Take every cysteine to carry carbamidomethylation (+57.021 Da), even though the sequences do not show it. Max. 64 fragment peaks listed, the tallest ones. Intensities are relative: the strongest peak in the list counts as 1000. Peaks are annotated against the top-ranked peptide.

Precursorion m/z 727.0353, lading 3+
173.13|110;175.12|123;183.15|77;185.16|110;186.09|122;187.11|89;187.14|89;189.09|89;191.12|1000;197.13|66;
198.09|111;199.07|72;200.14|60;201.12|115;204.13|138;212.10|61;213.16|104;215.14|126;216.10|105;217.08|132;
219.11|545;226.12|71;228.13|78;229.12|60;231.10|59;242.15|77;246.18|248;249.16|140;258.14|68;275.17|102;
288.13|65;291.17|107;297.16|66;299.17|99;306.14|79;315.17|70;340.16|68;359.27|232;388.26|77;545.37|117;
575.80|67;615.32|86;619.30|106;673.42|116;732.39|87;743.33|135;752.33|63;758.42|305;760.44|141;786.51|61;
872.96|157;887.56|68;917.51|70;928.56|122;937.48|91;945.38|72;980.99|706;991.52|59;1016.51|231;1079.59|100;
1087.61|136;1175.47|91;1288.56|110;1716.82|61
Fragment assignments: 246.18 is y2 +VK; 359.27 is y3 +L; 545.37 is y5 +SV; 673.42 is y6 +Q; 786.51 is y7 +I; 887.56 is y8 +T; 758.42 is y13^2+; 872.96 is y15^2+ +ND; 937.48 is y16^2+ +E; 980.99 is y17^2+ +S; 1016.51 is y18^2+ +A; 219.11 is b2 +FA; 306.14 is b3 +S; 288.13 is b3-H2O; 191.12 is a2; 185.16 is VL-CO internal; 187.11 is SV internal; 187.14 is TI-CO internal; 189.09 is SE-CO internal; 197.13 is TI-H2O internal; 198.09 is QS-H2O internal; 199.07 is SE-H2O internal; 213.16 is VL internal; 215.14 is TI internal; 216.10 is QS internal; 217.08 is SE internal; 231.10 is ET internal; 242.15 is IQ internal; 297.16 is QSV-H2O internal; 315.17 is QSV internal
Top hit: FASENDVREDETIQSVLVK
Match probability: 99%
Modified residues: none; Chemical formula: C93H151N25O35; Precursor error: +1.7 ppm; Bond coverage: 11 of 18; Neutral mass: 2178.084 Da

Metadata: The sample under study is from Aliivibrio salmonicida LFI1238. Experimental condition: strain: LFI1238; medium: minimal medium with 1% beta-chitin as sole carbon source; time: mid-exponential phase. The peptides result from digestion with trypsin. Setup: Q Exactive, HCD.